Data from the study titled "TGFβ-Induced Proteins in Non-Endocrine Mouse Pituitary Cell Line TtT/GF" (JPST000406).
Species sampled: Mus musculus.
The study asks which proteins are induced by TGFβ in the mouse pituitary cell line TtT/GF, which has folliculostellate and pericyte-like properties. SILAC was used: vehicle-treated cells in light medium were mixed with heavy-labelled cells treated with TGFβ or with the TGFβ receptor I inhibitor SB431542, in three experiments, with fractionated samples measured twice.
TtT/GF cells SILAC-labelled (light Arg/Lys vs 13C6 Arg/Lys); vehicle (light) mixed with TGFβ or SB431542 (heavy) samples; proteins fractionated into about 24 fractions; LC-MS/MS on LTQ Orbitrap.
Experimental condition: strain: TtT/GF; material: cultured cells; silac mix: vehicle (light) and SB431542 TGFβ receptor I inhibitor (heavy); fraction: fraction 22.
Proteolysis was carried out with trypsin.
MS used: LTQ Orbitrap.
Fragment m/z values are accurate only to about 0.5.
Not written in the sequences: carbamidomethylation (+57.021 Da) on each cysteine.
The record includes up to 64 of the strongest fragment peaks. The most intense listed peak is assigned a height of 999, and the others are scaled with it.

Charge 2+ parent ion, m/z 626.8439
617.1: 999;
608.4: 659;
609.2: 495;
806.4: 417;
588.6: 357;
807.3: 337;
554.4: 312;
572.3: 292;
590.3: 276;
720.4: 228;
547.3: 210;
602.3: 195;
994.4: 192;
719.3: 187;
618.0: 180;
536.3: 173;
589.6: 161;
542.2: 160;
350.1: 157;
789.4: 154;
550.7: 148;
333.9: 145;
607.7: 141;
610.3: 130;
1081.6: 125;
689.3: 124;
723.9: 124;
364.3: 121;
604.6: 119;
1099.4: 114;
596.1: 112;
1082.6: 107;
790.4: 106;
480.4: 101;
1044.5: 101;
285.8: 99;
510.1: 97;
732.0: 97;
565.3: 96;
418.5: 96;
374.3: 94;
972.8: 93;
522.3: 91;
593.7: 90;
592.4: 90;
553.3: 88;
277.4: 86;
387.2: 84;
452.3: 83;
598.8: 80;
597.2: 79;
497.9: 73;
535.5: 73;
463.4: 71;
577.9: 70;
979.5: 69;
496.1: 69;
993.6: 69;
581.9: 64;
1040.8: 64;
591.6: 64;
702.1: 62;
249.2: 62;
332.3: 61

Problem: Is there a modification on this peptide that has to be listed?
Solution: Yes, record a heavy SILAC label on K12.

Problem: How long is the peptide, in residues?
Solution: 12 residues.

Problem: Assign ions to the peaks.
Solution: y4 at 418.5, y6 +GP at 572.3, y7 +F at 719.3, y8 +S at 806.4, b3 +VAY at 333.9, y8-NH3 at 789.4, b7-H2O at 720.4

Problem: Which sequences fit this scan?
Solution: VAYISFGPHAGK[Label:13C(6)] 99%

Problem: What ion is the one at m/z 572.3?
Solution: m/z: 572.3 | Ion: y6 | Description: the last 6 residues (GPHAGK), charge 1+

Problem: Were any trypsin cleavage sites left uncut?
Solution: None.

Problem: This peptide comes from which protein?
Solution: Large ribosomal subunit protein eL14 (Rpl14, Q9CR57), residues 12 to 23; the same sequence is also encoded elsewhere (other genes: 1).

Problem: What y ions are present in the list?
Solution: y4, y6, y7 and y8.